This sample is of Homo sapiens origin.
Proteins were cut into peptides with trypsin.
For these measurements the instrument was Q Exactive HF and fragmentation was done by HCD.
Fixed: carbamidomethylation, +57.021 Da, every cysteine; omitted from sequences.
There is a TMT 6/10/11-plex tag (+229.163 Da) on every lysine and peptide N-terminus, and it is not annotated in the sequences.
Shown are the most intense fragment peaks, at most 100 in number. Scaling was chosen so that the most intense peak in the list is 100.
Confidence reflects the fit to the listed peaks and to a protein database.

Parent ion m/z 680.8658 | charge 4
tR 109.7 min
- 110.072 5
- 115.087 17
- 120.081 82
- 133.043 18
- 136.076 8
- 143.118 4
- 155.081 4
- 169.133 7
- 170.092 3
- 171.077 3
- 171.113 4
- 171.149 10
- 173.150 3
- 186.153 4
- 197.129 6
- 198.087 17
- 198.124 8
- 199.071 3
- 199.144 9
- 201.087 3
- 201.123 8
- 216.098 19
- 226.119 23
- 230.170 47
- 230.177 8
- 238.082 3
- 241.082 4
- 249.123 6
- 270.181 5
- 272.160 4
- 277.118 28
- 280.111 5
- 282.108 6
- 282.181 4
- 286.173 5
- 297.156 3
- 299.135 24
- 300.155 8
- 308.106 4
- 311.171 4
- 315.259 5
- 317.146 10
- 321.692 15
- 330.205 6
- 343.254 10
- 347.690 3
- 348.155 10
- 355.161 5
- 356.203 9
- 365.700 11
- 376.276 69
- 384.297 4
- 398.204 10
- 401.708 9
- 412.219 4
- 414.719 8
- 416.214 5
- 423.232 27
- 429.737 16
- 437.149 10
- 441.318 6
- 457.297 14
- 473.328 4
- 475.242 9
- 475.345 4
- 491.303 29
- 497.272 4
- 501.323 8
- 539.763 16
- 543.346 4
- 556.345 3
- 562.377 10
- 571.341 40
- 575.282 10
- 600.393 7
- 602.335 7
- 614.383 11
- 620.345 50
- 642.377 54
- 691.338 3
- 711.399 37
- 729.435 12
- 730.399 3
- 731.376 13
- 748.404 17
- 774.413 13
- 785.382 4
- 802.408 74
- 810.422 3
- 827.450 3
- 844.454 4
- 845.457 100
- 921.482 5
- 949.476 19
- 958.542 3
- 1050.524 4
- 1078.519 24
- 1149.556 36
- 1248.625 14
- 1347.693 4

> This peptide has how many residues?
Residue count: 20.

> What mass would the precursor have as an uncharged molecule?
Using (m/z − 1.00728) × 4, the mass is 2719.434 Da.

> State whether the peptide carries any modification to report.
No modifications to list.

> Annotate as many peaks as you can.
y5 at 845.457, imm(F) at 120.081, b5 at 802.408, y1 at 376.276, b4 at 642.377, y3 at 620.345, tag ion at 230.170, b3 at 571.341, b8 at 1149.556, y2 at 491.303, int FE at 277.118, y5++ at 423.232, int TNT-H2O at 299.135, b7 at 1078.519, int PQ at 226.119, int TN at 216.098, b6 at 949.476, imm(C(cam)) at 133.043, int TN-H2O at 198.087, y4 at 748.404, b2 at 457.297, b9 at 1248.625, y4-NH3 at 731.376, a5 at 774.413, a4 at 614.383, y4-H2O++ at 365.700, int TNT at 317.146, b1 at 343.254, int FEA at 348.155, int VV-CO at 171.149, int CFE at 437.149, int VV at 199.144, int EAV at 300.155, y5-NH3++ at 414.719, int VT at 201.123, int PQ-CO at 198.124, y3-H2O at 602.335, int FE-CO at 249.123, int AVV at 270.181, int PQE at 355.161, int VTNT at 416.214, int CF-CO at 280.111, a1 at 315.259, a6 at 921.482, int AV at 171.113, b10 at 1347.693, b5-NH3 at 785.382, a7 at 1050.524, a3 at 543.346, int CF at 308.106, int AV-CO at 143.118, y6 at 958.542, y4-H2O at 730.399, int EA at 201.087, y5-H2O at 827.450

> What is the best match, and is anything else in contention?
INNACFEAVVVTNTIPQEDK - 99%

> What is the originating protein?
Ribose-phosphate pyrophosphokinase 1 (PRPS1, P60891), residues 261 to 280.

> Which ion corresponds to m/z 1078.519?
The identity of the m/z 1078.519 peak is b7: the first 7 residues (INNACFE), charge 1+.

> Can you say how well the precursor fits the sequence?
The expected m/z is 680.8637, making the error +3.1 ppm.